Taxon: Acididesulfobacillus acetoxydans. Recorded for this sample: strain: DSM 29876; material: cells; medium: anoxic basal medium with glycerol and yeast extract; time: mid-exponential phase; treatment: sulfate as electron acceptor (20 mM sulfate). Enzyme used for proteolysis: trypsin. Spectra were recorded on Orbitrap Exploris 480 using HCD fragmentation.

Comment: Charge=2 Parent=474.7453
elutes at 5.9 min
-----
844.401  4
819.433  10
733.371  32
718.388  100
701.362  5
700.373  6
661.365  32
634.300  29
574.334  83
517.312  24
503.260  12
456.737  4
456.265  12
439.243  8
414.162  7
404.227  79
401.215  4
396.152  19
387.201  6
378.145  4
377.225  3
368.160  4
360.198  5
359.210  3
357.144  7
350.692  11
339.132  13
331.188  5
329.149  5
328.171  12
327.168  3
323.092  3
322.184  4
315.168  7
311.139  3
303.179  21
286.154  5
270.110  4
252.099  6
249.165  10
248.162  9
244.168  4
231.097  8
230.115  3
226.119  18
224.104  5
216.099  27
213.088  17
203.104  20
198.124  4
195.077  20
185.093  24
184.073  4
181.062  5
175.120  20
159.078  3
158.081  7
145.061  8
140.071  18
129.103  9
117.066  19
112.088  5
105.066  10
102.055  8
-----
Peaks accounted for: 718.388 y7; 574.334 y5; 404.227 y3; 661.365 y6; 517.312 y4; 303.179 y2; 203.104 a2; 175.120 y1; 117.066 int(GS-CO); 213.088 b2-H2O; 350.692 y7-H2O^2; 819.433 y8; 145.061 int(GS); 231.097 b2; 102.055 a1; 357.144 b4-H2O; 315.168 int(GSGL); 414.162 b5-H2O; 387.201 y3-NH3; 700.373 y7-H2O; 286.154 y2-NH3; 112.088 imm. R-NH3; 331.188 y6^2; 701.362 y7-NH3; 322.184 y6-H2O^2; 270.110 b3-H2O; 401.215 y8-H2O^2; 159.078 int(TG); 230.115 int(TQ)
Peptide candidates:
  ETGSGLTQR | confident, 99%
Explained intensity: 60%
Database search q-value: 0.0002
Organism: Acididesulfobacillus acetoxydans
Measured neutral mass: 947.476 Da